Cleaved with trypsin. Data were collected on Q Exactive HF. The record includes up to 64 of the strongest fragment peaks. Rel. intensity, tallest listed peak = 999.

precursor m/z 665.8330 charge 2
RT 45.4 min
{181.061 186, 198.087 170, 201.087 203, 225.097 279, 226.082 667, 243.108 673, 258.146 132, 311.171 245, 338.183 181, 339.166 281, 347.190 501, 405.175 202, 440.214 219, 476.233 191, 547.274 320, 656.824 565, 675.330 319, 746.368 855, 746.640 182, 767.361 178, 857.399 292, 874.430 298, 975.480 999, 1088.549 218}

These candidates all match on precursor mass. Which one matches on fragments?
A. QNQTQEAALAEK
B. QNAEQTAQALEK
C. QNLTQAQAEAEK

Chosen: C (QNLTQAQAEAEK). Matched b and y ions: 3 for A, 2 for B and 9 for C.

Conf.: very strong
Explained peaks: y3 at 347.190, y4 at 476.233, y5 at 547.274, y6 at 675.330, y7 at 746.368, y8 at 874.430, y9 at 975.480, y10 at 1088.549, b2 at 243.108, y2-H2O at 258.146, y8-NH3 at 857.399, b2-H2O at 225.097, b2-NH3 at 226.082, b3-H2O at 338.183, b3-NH3 at 339.166, b4-NH3 at 440.214, b7-NH3 at 767.361, prec-H2O++ at 656.824, int. AE at 201.087